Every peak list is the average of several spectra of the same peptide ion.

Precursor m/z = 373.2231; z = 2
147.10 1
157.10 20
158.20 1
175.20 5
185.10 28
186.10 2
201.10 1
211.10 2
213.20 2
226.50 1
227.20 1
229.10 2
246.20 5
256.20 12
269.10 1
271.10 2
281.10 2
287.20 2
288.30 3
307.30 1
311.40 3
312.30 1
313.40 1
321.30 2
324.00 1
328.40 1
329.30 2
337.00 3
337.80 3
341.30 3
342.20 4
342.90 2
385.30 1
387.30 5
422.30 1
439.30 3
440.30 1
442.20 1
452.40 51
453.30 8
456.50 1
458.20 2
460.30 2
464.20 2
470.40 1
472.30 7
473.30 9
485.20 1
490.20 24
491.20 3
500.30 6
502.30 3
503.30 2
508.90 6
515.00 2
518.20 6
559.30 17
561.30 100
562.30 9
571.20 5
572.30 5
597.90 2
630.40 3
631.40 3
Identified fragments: 175.20 -> y1; 246.20 -> y2; 490.20 -> y4; 561.30 -> y5; 185.10 -> b2; 256.20 -> b3; 387.30 -> b4; 500.30 -> b5; 341.30 -> y3-H2O; 342.20 -> y3-NH3; 473.30 -> y4-NH3; 157.10 -> a2 or y1-H2O; 491.20 -> y4 13C; 562.30 -> y5 13C
Matches:
1) ALAMIAR (0.99)
Modifications: none
Formula: C32H60N10O8S
Bond coverage: 5 of 6
From protein: Phosphoenolpyruvate-dependent phosphotransferase system (ptsP, P37177)
Order taken from the database: A1-L2

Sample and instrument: Species: Escherichia coli. Precursor fragmentation: CID. The fragment scans are low resolution (about ±0.5 m/z).